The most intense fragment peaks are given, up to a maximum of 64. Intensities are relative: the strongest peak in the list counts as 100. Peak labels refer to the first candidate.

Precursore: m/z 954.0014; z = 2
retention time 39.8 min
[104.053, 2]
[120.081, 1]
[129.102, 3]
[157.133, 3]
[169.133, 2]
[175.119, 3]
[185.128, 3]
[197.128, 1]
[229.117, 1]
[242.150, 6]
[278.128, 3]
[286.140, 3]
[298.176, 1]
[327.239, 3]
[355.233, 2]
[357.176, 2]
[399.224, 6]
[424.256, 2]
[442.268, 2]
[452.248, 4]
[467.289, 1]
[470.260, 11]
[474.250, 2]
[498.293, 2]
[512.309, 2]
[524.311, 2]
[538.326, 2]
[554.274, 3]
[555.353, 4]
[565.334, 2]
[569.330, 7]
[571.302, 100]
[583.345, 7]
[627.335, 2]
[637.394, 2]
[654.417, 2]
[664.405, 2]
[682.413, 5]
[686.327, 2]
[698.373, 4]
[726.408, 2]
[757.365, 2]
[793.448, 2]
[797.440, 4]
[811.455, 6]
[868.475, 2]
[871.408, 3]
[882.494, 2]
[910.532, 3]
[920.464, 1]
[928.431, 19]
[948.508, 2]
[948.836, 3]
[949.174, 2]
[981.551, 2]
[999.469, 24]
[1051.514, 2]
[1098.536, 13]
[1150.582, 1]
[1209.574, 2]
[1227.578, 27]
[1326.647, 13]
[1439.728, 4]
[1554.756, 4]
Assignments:
175.119 y1
357.176 b3
470.260 b4
569.330 b5
698.373 b6
452.248 b4-H2O
442.268 a4
Sequence: VQELVEAASGHKSPLEGR
P(correct): 0.90
Molecular formula: C81H135N25O28
Mass error: -1.4 ppm
Explained intensity: 9%
Bonds covered: 5 of 17
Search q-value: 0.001
Measured neutral mass: 1905.988 Da
Order not shown by the fragments: V1-E3, A7-G17
Probable second peptide in the scan: ALGLDLVEVAGNADPPVCR/2 at m/z 955.00, with b2 185.128, b3 242.150, y2 278.128, b4 355.233, y4 474.250, y5 571.302, b6 583.345, b7 682.413, y6 686.327, y7 757.365, b8 811.455, y8 871.408, y9 928.431, y10 999.469, y11 1098.536, y12 1227.578, y13 1326.647, y14 1439.728, y15 1554.756

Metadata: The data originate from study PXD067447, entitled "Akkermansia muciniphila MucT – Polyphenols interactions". Taxon: Akkermansia muciniphila ATCC BAA-835. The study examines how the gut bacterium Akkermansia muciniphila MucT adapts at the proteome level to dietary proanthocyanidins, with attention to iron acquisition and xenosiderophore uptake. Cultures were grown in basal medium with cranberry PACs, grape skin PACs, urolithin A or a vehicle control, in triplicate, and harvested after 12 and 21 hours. Experimental condition: strain: MucT (ATCC BAA-835); material: cells; medium: basal medium; treatment: vehicle control; time: 21 h. Protease for the digest: trypsin. Spectra were acquired by HCD fragmentation; the instrument was Orbitrap Exploris 480.